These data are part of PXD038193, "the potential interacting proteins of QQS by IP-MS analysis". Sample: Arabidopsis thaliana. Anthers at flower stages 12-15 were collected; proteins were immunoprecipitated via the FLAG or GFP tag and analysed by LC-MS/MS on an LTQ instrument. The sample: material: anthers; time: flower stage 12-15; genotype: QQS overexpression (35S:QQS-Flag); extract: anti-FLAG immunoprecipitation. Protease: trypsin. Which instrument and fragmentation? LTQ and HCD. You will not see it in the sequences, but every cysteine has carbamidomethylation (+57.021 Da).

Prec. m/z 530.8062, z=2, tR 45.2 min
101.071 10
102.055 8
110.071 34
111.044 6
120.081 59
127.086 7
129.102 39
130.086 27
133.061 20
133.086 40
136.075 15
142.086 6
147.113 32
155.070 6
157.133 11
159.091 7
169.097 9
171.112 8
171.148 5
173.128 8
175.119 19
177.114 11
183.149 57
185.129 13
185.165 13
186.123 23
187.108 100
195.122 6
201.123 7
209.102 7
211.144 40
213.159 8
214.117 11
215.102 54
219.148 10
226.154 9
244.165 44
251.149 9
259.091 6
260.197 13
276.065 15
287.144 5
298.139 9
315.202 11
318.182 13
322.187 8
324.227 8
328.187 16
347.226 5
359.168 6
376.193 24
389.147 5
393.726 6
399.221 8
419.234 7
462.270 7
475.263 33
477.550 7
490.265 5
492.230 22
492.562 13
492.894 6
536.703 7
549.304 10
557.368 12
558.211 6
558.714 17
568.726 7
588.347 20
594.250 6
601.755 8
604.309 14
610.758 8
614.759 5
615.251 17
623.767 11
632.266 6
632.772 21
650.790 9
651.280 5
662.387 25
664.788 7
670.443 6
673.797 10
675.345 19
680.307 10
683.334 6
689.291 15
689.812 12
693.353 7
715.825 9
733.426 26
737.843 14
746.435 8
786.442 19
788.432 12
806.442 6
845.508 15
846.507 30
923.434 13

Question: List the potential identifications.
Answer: DVLALSFAPK
Assignment confidence: 99%

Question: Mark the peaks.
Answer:
147.113	y1
244.165	y2
315.202	y3
462.270	y4
549.304	y5
662.387	y6
733.426	y7
846.507	y8
215.102	b2
328.187	b3
399.221	b4
129.102	y1-H2O
130.086	y1-NH3
226.154	y2-H2O
187.108	a2
120.081	imm F